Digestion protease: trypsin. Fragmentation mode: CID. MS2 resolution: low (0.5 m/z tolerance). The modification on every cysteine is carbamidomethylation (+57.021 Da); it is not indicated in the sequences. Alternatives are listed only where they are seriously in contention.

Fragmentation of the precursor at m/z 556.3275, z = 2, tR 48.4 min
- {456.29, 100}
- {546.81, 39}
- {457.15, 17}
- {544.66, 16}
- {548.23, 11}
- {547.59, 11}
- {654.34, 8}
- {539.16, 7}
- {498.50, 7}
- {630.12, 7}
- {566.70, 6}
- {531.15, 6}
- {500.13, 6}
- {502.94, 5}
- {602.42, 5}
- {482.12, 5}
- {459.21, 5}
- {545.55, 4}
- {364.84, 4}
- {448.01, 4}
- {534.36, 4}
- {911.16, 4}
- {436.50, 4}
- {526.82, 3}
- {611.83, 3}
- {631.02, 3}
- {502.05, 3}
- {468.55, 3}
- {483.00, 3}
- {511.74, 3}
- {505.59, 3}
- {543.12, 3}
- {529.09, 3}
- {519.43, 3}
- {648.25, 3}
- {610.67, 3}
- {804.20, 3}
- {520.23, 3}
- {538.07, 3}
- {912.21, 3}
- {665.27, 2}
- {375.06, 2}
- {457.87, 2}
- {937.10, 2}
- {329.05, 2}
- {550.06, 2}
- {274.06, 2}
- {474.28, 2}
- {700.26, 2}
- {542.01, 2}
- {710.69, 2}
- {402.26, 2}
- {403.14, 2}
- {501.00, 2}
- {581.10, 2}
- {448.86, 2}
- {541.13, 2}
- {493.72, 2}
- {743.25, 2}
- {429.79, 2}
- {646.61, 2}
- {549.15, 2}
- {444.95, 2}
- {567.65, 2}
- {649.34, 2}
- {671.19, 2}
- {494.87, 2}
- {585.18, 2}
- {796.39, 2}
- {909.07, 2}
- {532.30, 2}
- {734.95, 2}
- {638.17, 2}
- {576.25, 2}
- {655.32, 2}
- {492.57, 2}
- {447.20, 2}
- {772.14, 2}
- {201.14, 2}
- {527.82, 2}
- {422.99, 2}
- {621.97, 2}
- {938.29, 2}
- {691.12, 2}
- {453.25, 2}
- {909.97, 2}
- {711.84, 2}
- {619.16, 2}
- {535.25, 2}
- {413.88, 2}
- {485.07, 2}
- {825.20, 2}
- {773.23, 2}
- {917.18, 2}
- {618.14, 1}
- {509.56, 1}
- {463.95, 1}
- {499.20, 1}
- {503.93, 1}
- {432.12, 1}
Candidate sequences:
1. SLPAIVEQVR, probability 95%
Elemental formula: C49H86N14O15; Monoisotopic mass: 1110.6397 Da; Error: +0.7 ppm; Matched intensity: 31%; Bond coverage: 5 of 9; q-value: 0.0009
Peak labels:
- 274.06: y2+
- 456.29: y8++
- 482.12: b5+
- 531.15: y4+
- 532.30: y4+ iso1
- 548.23: precursor-NH3++
- 581.10: b6+
- 630.12: y5+
- 631.02: y5+ iso1
- 743.25: y6+